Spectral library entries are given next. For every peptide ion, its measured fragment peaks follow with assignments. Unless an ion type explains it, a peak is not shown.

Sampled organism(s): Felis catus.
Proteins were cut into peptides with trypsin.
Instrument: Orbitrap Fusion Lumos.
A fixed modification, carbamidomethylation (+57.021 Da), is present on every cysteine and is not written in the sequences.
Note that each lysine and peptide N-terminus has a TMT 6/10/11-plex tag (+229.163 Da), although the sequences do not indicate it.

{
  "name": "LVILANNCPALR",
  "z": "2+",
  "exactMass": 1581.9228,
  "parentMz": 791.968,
  "peakList": [[175.12,30,"y1+"],[230.17,100,"whole tag"],[315.26,29,"a1+"],[343.25,54,"b1+"],[414.33,9,"a2+"],[442.32,58,"b2+"],[456.29,12,"y4+"],[555.40,30,"b3+"],[668.49,23,"b4+"],[739.52,15,"b5+"],[915.44,12,"y8+"],[1028.53,35,"y9+"],[1127.64,12,"b8+"],[1141.61,55,"y10+"],[1240.68,54,"y11+"]]
}
Confidence in the match: 0.99

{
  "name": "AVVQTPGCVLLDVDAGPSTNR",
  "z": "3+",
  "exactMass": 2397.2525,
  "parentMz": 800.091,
  "peakList": [[101.07,8,"immonium Q"],[175.12,24,"y1+"],[230.17,92,"whole tag"],[301.21,14,"b1+"],[315.11,14,"int. PGC"],[400.28,22,"b2+"],[499.34,29,"b3+"],[527.26,14,"int. PGCVL"],[574.30,31,"y5+"],[627.40,60,"b4+"],[631.31,46,"y6+"],[702.35,73,"y7+"],[728.45,100,"b5+"],[817.38,34,"y8+"],[916.45,27,"y9+"],[1031.47,63,"y10+"],[1042.56,30,"b8+"],[1141.63,16,"b9+"],[1144.55,28,"y11+"]]
}
Confidence in the match: 0.99

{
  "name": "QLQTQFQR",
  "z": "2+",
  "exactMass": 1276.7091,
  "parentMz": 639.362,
  "peakList": [[101.07,11,"immonium Q"],[112.09,8,"immonium R-NH3"],[120.08,20,"immonium F"],[175.12,39,"y1+"],[230.17,100,"whole tag"],[286.15,15,"y2-NH3+"],[330.23,23,"a1+"],[358.23,50,"b1+"],[433.22,13,"y3-NH3+"],[450.25,15,"y3+"],[471.31,21,"b2+"],[578.30,13,"y4+"],[599.37,40,"b3+"],[630.35,19,"parent-H2O++"],[630.85,31,"parent-NH3++"],[679.35,12,"y5+"],[682.41,13,"b4-H2O+"],[700.42,24,"b4+"],[807.41,18,"y6+"],[828.48,27,"b5+"],[920.49,50,"y7+"],[975.54,19,"b6+"],[1103.60,14,"b7+"]]
}
Confidence in the match: 0.99

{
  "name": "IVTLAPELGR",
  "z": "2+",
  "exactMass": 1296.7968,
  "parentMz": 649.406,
  "peakList": [[175.12,15,"y1+"],[230.17,100,"whole tag"],[315.26,22,"a1+"],[343.25,36,"b1+"],[345.22,20,"y3+"],[442.32,16,"b2+"],[543.37,19,"b3+"],[554.29,11,"y5-NH3+"],[571.32,7,"y5+"],[642.36,11,"y6+"],[656.45,26,"b4+"],[727.49,46,"b5+"],[755.44,11,"y7+"],[856.48,28,"y8+"],[953.58,24,"b7+"],[955.55,63,"y9+"]]
}
Confidence in the match: 0.99

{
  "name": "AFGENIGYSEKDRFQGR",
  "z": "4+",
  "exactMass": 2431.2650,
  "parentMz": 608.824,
  "peakList": [[102.05,13,"immonium E"],[120.08,18,"immonium F"],[136.08,34,"immonium Y"],[175.12,17,"y1+"],[230.17,59,"whole tag"],[332.19,25,"y5++"],[448.27,16,"b2+"],[505.30,23,"b3+"],[507.27,11,"y4+"],[524.61,12,"y11+++"],[600.31,17,"y13+++"],[604.57,34,"parent-NH3++++"],[604.82,19,"parent-NH3++++ iso1"],[634.34,40,"b4+"],[663.36,9,"y5+"],[667.85,13,"y9-NH3++"],[711.36,11,"y16+++"],[734.38,9,"b15+++"],[748.38,100,"b5+"],[753.38,23,"b16+++"],[757.89,14,"y10++"],[777.40,15,"y11-H2O++"],[777.90,57,"y11-NH3++"],[786.41,78,"y11++"],[885.45,19,"b12++"],[900.46,30,"b7-H2O+"],[918.49,9,"b7+"],[993.01,14,"y15++"]]
}
Confidence in the match: 0.99

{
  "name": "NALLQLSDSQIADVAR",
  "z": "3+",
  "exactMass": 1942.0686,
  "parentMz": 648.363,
  "peakList": [[101.07,22,"immonium Q"],[175.12,37,"y1+"],[230.17,45,"whole tag"],[345.22,35,"y3+"],[387.25,10,"a2+"],[415.25,35,"b2+"],[460.25,15,"y4+"],[528.33,100,"b3+"],[531.29,44,"y5+"],[641.42,66,"b4+"],[644.37,30,"y6+"],[769.47,71,"b5+"],[859.46,47,"y8+"],[974.49,23,"y9+"],[1061.52,69,"y10+"],[1174.60,19,"y11+"]]
}
Confidence in the match: 0.99